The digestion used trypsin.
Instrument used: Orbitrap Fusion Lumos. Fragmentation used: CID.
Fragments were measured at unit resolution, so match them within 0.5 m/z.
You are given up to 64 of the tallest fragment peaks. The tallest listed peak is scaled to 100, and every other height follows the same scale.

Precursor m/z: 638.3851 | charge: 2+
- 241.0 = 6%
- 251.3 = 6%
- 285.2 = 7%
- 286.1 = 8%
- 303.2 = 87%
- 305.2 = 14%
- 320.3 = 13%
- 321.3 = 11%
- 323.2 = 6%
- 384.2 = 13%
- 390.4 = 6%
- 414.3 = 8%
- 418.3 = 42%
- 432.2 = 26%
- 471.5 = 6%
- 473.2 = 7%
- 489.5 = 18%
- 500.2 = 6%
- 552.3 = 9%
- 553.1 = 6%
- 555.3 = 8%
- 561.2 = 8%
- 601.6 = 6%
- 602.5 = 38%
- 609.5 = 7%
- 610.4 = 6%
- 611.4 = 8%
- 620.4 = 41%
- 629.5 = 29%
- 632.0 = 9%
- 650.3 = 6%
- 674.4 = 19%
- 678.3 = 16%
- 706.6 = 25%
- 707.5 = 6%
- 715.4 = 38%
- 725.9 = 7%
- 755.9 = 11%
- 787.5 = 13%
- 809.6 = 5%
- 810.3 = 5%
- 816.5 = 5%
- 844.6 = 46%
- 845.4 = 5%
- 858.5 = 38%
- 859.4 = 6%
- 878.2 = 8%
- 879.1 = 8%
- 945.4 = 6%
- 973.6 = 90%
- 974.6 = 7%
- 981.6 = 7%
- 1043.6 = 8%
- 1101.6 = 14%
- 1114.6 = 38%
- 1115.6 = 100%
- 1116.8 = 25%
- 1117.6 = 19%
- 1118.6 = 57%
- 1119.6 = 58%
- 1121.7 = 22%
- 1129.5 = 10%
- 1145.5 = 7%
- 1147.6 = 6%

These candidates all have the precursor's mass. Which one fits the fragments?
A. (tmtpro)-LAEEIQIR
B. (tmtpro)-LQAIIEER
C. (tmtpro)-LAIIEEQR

Option: C; peptide: (tmtpro)-LAIIEEQR.

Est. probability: 0.99
Assigned peaks: [(285.2, "y2-H2O"), (286.1, "y2-NH3"), (303.2, "y2"), (390.4, "a1"), (418.3, "b1"), (432.2, "y3"), (489.5, "b2"), (561.2, "y4"), (602.5, "b3"), (629.5, "parent-H2O^2+"), (674.4, "y5"), (715.4, "b4"), (787.5, "y6"), (816.5, "a5"), (844.6, "b5"), (845.4, "b5 isotope"), (858.5, "y7"), (859.4, "y7 isotope"), (973.6, "b6"), (974.6, "b6 isotope"), (1101.6, "b7")]